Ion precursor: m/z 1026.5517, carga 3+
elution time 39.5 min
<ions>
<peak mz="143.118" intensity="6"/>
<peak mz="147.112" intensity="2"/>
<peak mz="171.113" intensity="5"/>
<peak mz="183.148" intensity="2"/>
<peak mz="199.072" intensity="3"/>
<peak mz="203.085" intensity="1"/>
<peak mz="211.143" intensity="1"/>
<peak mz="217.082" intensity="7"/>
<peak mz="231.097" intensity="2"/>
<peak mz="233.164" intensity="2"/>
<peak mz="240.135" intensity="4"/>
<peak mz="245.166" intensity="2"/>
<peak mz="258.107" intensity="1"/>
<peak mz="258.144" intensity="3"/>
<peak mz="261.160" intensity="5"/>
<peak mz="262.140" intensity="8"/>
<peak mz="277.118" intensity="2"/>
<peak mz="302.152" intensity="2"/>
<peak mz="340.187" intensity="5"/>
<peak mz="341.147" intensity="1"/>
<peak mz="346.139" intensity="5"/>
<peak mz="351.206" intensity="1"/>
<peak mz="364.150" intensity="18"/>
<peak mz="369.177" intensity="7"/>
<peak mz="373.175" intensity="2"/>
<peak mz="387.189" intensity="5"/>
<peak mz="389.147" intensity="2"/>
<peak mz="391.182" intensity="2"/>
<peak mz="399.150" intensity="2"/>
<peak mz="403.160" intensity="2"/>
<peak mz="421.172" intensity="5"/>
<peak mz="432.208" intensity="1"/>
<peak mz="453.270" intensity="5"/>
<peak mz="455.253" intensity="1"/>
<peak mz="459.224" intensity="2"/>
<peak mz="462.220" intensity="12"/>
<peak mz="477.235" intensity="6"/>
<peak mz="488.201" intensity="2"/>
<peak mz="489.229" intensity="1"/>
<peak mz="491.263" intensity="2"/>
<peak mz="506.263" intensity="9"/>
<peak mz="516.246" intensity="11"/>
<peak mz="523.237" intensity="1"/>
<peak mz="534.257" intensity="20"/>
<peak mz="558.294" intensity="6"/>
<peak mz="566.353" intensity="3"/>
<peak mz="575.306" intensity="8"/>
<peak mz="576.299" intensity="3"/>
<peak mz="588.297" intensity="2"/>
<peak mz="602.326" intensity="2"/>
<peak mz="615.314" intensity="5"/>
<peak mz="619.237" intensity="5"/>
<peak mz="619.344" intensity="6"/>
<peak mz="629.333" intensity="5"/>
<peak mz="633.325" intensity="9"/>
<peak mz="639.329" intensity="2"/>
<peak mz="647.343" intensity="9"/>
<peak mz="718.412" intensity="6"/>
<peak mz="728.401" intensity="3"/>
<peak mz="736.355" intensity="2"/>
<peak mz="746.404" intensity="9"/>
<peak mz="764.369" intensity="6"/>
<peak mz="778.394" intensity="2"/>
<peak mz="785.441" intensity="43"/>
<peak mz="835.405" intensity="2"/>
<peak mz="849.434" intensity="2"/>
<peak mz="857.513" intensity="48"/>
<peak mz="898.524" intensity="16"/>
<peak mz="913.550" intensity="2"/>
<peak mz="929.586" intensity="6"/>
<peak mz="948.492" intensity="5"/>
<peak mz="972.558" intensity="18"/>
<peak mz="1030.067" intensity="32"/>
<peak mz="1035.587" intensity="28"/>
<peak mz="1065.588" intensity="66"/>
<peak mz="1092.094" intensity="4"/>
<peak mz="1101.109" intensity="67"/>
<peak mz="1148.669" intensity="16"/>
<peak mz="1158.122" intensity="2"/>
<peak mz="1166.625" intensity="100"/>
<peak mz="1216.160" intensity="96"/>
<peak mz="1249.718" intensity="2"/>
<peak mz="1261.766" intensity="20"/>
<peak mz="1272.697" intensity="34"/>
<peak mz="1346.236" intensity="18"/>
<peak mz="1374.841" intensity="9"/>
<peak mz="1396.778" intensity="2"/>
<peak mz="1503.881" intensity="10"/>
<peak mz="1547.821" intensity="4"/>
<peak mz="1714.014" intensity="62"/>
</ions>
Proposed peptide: GISEFIVMAADTEPLEILLHLPLLAEDK
How sure: 99%
Mods: none; Explained intensity: 91%; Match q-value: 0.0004; Residues whose order the peaks leave open: G1-I2, T12-E13, P14-L15, P22-L23
Ion assignments: 1166.625 -> y21++; 1216.160 -> y22++; 1101.109 -> y20++; 1065.588 -> y19++; 1714.014 -> y15; 857.513 -> y15++; 785.441 -> y7; 1272.697 -> y23++; 1030.067 -> y18++; 1035.587 -> y9; 1261.766 -> y11; 534.257 -> b5; 364.150 -> int. SEF; 1346.236 -> y24++; 972.558 -> y17++; 1148.669 -> y10; 898.524 -> y8; 462.220 -> y4; 516.246 -> b5-H2O; 1503.881 -> y13; 1374.841 -> y12; 506.263 -> a5; 746.404 -> b7; 647.343 -> b6; 575.306 -> y5; 262.140 -> y2; 217.082 -> int. SE; 369.177 -> b4-H2O; 477.235 -> int. ISEF; 619.344 -> a6; 143.118 -> a2; 718.412 -> a7; 453.270 -> int. PLEI; 340.187 -> int. EPL; 261.160 -> int. FI; 629.333 -> b6-H2O; 346.139 -> int. SEF-H2O; 387.189 -> b4; 171.113 -> b2; 948.492 -> b9; 240.135 -> b3-H2O; 1092.094 -> y20-H2O++; 566.353 -> int. PLEIL; 728.401 -> b7-H2O; 199.072 -> int. SE-H2O; 258.144 -> b3; 1158.122 -> y21-NH3++; 389.147 -> int. MAAD; 183.148 -> int. PL-CO; 373.175 -> y3-H2O; 233.164 -> int. FI-CO; 391.182 -> y3; 147.112 -> y1; 302.152 -> int. VMA; 277.118 -> int. EF; 231.097 -> int. TE; 258.107 -> int. AAD; 211.143 -> int. PL; 203.085 -> int. MA

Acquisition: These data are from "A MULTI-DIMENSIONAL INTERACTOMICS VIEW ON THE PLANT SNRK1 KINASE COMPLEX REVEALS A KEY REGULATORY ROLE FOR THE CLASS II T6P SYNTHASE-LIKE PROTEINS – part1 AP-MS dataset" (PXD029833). Source species: Arabidopsis thaliana. Proteolysis: trypsin.